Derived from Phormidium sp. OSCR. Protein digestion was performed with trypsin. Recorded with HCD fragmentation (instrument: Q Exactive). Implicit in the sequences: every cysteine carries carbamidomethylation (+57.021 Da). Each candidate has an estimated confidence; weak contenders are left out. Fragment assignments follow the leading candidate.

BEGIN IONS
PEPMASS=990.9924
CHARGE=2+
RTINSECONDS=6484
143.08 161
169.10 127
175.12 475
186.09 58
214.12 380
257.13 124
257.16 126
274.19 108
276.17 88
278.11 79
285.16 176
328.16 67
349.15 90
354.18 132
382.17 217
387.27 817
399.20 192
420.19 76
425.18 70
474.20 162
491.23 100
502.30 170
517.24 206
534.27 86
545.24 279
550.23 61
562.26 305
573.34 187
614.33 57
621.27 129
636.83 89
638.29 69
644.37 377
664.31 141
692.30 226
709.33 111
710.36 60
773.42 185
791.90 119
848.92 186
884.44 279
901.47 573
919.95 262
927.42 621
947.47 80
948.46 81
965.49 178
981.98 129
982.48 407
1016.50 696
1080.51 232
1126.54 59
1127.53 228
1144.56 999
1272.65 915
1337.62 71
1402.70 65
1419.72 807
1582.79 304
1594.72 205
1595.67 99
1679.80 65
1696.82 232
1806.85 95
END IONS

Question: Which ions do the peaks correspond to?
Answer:
  175.12 y1+
  274.19 y2+
  387.27 y3+
  502.30 y4+
  573.34 y5+
  644.37 y6+
  773.42 y7+
  901.47 y8+
  1016.50 y9+
  1144.56 y10+
  1272.65 y11+
  636.83 y11++
  1419.72 y12+
  710.36 y12++
  1582.79 y13+
  791.90 y13++
  1696.82 y14+
  848.92 y14++
  884.44 y15++
  919.95 y16++
  143.08 b2+
  214.12 b3+
  285.16 b4+
  399.20 b5+
  562.26 b6+
  709.33 b7+
  965.49 b9+
  1080.51 b10+
  1337.62 b12+
  1594.72 b15+
  257.16 y2-NH3+
  1126.54 y10-H2O+
  1127.53 y10-NH3+
  1402.70 y12-NH3+
  1679.80 y14-NH3+
  382.17 b5-NH3+
  545.24 b6-NH3+
  692.30 b7-NH3+
  947.47 b9-H2O+
  948.46 b9-NH3+
  534.27 a6+
  981.98 precursor-H2O++
  982.48 precursor-NH3++
  186.09 int. AN
  257.13 int. AAN
  276.17 int. FK
  278.11 int. NY
  328.16 int. AAAN
  349.15 int. ANY
  420.19 int. AANY
  425.18 int. NYF

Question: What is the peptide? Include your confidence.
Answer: {"AAAANYFKQDQEAADLVR": "99%"}

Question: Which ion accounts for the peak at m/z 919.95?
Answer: The peak at m/z 919.95 is assigned to y16++, which represents the last 16 residues (AANYFKQDQEAADLVR), charge 2+.

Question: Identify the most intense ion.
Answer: That peak, m/z 1144.56, is y10+: the last 10 residues (QDQEAADLVR), charge 1+.